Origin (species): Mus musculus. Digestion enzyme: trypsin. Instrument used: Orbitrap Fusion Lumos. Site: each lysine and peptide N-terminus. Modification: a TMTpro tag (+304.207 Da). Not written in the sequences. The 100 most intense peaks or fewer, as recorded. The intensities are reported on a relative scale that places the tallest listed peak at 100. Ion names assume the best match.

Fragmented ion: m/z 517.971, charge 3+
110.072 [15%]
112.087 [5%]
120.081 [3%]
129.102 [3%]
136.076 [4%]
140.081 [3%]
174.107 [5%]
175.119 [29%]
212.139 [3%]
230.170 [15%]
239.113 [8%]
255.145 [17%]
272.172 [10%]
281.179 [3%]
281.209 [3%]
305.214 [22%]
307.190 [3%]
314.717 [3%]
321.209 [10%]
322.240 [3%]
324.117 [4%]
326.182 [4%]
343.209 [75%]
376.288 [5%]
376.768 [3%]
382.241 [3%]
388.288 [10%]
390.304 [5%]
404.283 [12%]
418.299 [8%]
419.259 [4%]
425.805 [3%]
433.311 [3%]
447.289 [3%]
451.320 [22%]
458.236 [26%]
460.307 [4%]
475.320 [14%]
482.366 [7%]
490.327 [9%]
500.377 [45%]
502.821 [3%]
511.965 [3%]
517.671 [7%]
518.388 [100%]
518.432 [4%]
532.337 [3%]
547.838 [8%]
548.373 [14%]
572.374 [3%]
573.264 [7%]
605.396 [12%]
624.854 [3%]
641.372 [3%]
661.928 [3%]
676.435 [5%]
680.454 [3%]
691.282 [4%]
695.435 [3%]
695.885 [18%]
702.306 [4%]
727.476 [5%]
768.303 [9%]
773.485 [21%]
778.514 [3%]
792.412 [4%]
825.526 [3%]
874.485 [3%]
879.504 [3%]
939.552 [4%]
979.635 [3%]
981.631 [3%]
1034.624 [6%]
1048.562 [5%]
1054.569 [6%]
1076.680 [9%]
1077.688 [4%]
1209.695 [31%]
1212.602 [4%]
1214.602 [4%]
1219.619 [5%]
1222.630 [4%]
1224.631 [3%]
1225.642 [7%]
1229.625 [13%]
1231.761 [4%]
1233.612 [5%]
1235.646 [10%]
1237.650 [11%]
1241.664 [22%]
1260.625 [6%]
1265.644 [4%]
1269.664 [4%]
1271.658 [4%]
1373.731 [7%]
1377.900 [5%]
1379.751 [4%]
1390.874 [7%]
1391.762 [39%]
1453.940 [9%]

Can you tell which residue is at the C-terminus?
Arginine, written R.

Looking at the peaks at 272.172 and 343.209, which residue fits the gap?
With a residue mass of 71.037, alanine (A) matches the gap of 71.037.

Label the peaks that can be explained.
175.119,y1 +R
272.172,y2 +P
343.209,y3 +A
458.236,y4 +D
573.264,y5 +D
702.306,y6 +E
418.299,b1 +I
425.805,b2^2 +K
979.635,b3 +E
490.327,b3^2
547.838,b4^2 +D
1209.695,b5 +D
255.145,y2-NH3
326.182,y3-NH3
390.304,a1
511.965,precursor-H2O^3
792.412,internal-KEDD
112.087,R-NH3 immonium
305.214,whole tag

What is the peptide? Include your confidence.
IKEDDAPR (99%)